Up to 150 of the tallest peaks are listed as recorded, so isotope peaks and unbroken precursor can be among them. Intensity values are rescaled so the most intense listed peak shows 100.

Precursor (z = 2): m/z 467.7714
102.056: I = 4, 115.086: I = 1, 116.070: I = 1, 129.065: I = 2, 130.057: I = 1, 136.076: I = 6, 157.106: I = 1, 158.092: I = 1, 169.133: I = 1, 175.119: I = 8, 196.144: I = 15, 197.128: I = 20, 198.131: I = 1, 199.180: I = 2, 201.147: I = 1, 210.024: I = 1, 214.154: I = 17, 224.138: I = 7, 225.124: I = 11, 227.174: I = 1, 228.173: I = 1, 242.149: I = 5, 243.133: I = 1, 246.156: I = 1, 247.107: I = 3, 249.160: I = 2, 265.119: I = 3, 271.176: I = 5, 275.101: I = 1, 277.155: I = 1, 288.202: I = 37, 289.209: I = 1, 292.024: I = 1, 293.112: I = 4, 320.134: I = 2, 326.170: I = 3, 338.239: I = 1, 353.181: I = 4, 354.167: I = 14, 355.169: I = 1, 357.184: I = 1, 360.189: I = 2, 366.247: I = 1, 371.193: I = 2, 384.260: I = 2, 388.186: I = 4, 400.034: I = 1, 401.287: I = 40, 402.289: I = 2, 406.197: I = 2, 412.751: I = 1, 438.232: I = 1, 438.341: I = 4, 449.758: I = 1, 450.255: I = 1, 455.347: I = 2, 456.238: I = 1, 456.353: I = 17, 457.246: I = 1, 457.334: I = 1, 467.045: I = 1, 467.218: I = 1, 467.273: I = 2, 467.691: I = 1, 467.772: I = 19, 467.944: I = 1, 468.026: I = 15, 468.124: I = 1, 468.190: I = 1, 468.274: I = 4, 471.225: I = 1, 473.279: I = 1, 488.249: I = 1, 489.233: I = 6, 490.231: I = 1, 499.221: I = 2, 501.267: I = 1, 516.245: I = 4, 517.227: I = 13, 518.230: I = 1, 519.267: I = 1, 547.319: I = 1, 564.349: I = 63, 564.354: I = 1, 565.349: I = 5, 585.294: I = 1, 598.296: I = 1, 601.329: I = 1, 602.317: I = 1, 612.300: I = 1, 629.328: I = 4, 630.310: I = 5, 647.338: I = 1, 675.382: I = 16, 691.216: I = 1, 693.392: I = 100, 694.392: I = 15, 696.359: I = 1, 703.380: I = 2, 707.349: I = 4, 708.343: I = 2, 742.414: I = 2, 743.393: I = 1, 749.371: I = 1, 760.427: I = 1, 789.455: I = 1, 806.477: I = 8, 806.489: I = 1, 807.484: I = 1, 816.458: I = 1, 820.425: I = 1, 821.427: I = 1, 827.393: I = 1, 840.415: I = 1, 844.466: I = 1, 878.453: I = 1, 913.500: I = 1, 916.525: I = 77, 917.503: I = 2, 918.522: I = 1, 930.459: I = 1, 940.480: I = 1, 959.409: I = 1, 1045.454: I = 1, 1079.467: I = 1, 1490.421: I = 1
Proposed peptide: QIEYLLR
P(correct): 99%
Modified residues: none
Chemical formula: C43H71N11O12
Explained intensity: 67%
Order taken from the database: none
Fragment matches: y5 = 693.39, y4 = 564.35, y3 = 401.29, y2 = 288.20, parent^2+ = 467.77, a2 = 214.15, y5-H2O = 675.38, y5 iso1 = 694.39, b3-NH3 = 354.17, b4-NH3 = 517.23, b2-NH3 = 225.12, y1 = 175.12, y6 = 806.48, b2-H2O = 224.14, Imm-Y = 136.08, b2 = 242.15, y2-NH3 = 271.18, y4 iso1 = 565.35, b5-NH3 = 630.31, b3-H2O = 353.18, Imm-E = 102.06, b5-H2O = 629.33, int(EY) = 293.11, int(IEY-H2O) = 388.19, b4-H2O = 516.25, int(EY-CO) = 265.12, y3 iso1 = 402.29, int(IEY) = 406.20, int(LL-CO) = 199.18, y3-NH3 = 384.26, int(YL-CO) = 249.16, b6-H2O = 742.41, b3 = 371.19, int(YL) = 277.16, int(EY-H2O) = 275.10, b4-NH3 iso1 = 518.23, int(LL) = 227.17, y2 iso1 = 289.21, b6-NH3 = 743.39, y6 iso1 = 807.48, int(IE) = 243.13, y4-NH3 = 547.32, b3-NH3 iso1 = 355.17, b5 = 647.34, b6 = 760.43, y1-NH3 = 158.09, y1-H2O = 157.11, y6-NH3 = 789.46

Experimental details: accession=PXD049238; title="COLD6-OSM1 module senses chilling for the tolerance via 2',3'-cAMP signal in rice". Biological source: Oryza sativa. The study looks for proteins that interact with the chilling-tolerance protein COLD6 in rice. Chilling-treated seedlings of a COLD6ind-GFP transgenic line were used for anti-GFP co-immunoprecipitation followed by mass spectrometry to identify bound proteins. Recorded for this sample: material: seedlings; genotype: COLD6ind-GFP transgenic; treatment: chilling 4 °C; time: 1 h chilling, three-leaf stage; extract: anti-GFP immunoprecipitate. Digest: trypsin. The instrument in this experiment was TripleTOF 5600.